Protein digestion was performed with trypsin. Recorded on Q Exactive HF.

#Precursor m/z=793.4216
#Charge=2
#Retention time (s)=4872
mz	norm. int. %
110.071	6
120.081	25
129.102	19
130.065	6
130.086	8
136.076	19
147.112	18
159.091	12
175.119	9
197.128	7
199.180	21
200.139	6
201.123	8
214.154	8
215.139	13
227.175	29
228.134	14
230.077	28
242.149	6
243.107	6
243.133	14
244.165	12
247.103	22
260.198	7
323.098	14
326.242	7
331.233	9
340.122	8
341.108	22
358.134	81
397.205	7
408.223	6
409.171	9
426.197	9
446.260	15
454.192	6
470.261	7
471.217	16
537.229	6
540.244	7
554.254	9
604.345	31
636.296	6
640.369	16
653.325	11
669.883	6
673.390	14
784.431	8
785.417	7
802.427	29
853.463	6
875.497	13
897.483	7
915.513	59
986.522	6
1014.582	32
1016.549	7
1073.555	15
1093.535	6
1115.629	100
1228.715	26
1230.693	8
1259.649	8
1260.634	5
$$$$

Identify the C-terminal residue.
Lysine, i.e. K.

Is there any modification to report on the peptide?
None.

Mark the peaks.
y1 +K 147.11 | y2 +L 260.20 | y3 +A 331.23 | y4 +D 446.26 | y6 +NL 673.39 | y7 +E 802.43 | y8 +I 915.51 | y9 +V 1014.58 | y10 +T 1115.63 | y11 +I 1228.72 | b2 +DN 230.08 | b3 +Q 358.13 | b4 +I 471.22 | y1-H2O 129.10 | y1-NH3 130.09 | y12-H2O^2+ 669.88 | b3-H2O 340.12 | b3-NH3 341.11 | b4-NH3 454.19 | b5-H2O 554.25 | b6-H2O 653.33 | internal IT-H2O 197.13 | internal NL-CO 200.14 | internal TV 201.12 | internal QI-CO 214.15 | internal IT 215.14 | internal NL 228.13 | internal QI 242.15 | internal NQ 243.11 | internal IE 243.13 | internal IENL 470.26

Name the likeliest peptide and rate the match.
DNQITVIENLDALK
Reliability: 0.99